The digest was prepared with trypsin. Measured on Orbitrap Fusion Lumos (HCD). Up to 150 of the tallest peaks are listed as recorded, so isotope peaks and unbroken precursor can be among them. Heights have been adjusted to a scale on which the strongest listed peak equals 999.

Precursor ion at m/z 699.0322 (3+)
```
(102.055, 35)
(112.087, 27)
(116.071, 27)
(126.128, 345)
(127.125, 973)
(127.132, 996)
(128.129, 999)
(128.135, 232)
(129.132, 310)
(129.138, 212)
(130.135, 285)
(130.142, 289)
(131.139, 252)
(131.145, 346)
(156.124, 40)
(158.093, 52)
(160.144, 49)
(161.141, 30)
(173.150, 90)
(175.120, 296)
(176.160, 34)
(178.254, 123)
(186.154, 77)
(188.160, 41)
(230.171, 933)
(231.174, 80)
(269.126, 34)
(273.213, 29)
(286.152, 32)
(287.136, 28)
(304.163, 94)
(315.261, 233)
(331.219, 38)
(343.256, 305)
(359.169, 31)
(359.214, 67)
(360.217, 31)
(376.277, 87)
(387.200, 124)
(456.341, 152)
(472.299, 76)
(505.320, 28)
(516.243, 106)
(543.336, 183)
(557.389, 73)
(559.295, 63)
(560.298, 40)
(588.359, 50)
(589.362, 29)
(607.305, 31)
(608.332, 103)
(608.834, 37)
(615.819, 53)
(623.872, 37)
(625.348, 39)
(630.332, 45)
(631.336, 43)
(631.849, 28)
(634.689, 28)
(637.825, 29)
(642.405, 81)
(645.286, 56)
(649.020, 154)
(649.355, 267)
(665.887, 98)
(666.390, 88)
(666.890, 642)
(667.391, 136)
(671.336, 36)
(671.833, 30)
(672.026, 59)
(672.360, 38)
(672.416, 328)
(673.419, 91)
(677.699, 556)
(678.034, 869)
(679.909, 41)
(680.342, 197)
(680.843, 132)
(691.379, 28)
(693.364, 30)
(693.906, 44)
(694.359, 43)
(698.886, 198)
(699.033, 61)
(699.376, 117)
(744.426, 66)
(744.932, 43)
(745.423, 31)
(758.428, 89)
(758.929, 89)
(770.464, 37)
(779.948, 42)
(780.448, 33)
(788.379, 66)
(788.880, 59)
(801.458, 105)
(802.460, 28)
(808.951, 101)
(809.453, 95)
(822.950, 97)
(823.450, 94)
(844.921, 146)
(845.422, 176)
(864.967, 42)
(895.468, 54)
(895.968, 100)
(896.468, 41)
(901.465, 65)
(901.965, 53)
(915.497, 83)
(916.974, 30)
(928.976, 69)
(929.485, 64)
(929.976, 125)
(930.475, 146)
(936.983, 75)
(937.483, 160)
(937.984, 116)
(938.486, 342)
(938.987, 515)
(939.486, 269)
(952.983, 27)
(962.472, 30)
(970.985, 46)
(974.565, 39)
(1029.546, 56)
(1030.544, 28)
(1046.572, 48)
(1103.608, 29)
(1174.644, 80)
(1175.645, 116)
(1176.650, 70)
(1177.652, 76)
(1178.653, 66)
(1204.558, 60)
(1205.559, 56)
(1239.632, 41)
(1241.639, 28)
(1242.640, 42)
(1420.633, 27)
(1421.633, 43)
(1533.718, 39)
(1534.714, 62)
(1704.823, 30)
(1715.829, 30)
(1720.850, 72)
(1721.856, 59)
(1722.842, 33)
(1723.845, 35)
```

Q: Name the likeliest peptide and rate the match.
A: [TMT6plex]-ILTDENNK[TMT6plex]EEM[Oxidation]ER [almost certain, 99%]

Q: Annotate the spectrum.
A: E immonium at 102.055 | R-NH3 immonium at 112.087 | reporter at 126.128 | reporter at 127.125 | reporter at 127.132 | reporter at 128.129 | reporter at 128.135 | reporter at 129.132 | reporter at 129.138 | reporter at 130.135 | reporter at 130.142 | reporter at 131.139 | reporter at 131.145 | y1-NH3 at 158.093 | y1 at 175.120 | whole tag at 230.171 | whole tag M+1 at 231.174 | y2-H2O at 286.152 | y2-NH3 at 287.136 | y2 at 304.163 | a1 at 315.261 | b1 at 343.256 | y3-CH4SO at 387.200 | b2 at 456.341 | y4-CH4SO at 516.243 | b3 at 557.389 | y5-CH4SO at 645.286 | b4 at 672.416 | b4 M+1 at 673.419 | precursor-CH4SO³⁺ at 677.699 | precursor-CH4SO³⁺ M+1 at 678.034 | precursor-NH3³⁺ at 693.364 | b8²⁺ at 693.906 | precursor³⁺ at 699.033 | b9²⁺ at 758.428 | b9²⁺ M+1 at 758.929 | b5 at 801.458 | b5 M+1 at 802.460 | b10²⁺ at 822.950 | b10²⁺ M+1 at 823.450 | b6 at 915.497 | b7 at 1029.546 | b7 M+1 at 1030.544

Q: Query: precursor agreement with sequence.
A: The deviation from the calculated m/z of 699.0296 is +3.8 ppm.

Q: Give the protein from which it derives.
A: FAD linked oxidase domain protein (Dhaf_4518, B8FWM1), residues 383 to 395.